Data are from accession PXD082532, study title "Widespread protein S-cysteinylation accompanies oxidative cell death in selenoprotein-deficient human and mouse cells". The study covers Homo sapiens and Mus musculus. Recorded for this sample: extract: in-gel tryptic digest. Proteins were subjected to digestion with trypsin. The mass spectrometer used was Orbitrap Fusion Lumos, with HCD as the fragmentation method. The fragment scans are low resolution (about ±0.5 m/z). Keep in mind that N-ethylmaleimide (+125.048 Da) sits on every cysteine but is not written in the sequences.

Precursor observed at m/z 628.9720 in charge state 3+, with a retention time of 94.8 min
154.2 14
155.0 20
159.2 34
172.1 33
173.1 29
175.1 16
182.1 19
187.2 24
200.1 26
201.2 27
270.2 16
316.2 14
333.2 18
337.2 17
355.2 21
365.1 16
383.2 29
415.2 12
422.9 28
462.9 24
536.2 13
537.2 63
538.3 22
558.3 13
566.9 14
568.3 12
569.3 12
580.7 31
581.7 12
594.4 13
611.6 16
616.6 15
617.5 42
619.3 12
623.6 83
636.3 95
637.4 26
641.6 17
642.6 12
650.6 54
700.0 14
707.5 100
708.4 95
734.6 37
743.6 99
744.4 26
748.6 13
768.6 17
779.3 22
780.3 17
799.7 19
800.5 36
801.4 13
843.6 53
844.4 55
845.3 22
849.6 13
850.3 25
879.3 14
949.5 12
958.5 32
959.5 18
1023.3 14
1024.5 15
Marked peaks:
175.1: y1
333.2: y3
537.2: y5
636.3: y6
707.5: y7
844.4: y8
422.9: y8 2+
958.5: y9
536.2: y10 2+
650.6: y11 2+
743.6: y13 2+
843.6: y15 2+
200.1: b2
316.2: y3-NH3
619.3: y6-NH3
182.1: b2-H2O
568.3: b6-H2O
172.1: a2
558.3: a6
538.3: y5 iso1
637.4: y6 iso1
845.3: y8 iso1
959.5: y9 iso1
Candidates, best first:
* QASLADCLNHAVGFASR	almost certain, 99%
PTMs: only the fixed ones
Molecular formula: C80H125N25O26S
Calculated monoisotopic mass: 1883.8948 Da
Mass error: -0.3 ppm
Intensity explained: 47%
Backbone bonds with an ion: 11 of 16
Organism: Homo sapiens
Order not shown by the fragments: Q1-A2, S3-L4, A5-D6, G13-F14, A15-S16